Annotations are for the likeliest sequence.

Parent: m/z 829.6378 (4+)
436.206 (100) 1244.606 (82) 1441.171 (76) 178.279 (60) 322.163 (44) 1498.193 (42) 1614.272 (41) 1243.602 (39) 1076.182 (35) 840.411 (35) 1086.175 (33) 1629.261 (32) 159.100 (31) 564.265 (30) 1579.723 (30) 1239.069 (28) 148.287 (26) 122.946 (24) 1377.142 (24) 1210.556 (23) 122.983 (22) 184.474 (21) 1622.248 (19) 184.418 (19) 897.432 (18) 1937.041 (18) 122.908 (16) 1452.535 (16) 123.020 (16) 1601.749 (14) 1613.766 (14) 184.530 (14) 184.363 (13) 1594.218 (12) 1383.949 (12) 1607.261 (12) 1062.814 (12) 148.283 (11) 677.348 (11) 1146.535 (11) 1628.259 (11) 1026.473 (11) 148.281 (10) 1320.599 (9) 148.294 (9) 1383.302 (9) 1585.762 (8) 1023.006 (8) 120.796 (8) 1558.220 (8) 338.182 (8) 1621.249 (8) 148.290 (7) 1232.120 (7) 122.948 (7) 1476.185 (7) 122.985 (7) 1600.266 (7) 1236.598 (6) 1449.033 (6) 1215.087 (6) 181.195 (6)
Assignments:
mz,ion
338.182,y2+
159.100,z1+
322.163,z2+
436.206,z3+
564.265,z4+
677.348,z5+
840.411,z6+
897.432,z7+
1026.473,z8+
1062.814,z26+++
1210.556,c20++
1239.069,c21++
1320.599,c22++
1377.142,c23++
1441.171,c24++
1498.193,c25++
1579.723,c26++
Match: LRPHFLSVC(cam)DPDFSQINC(cam)SEGYIQNYR (fairly high, 90%)
PTMs: carbamidomethylation on C9 and carbamidomethylation on C18
Error: -0.5 ppm
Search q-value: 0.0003
Neutral mass: 3314.522 Da
Order not shown by the fragments: R2-S19

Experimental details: Organism of origin: Mus musculus. Sample details: material: hippocampal synaptosomes; treatment: DSSO cross-linking. The peptides result from digestion with trypsin. Run on LTQ Orbitrap, fragmented with ETD.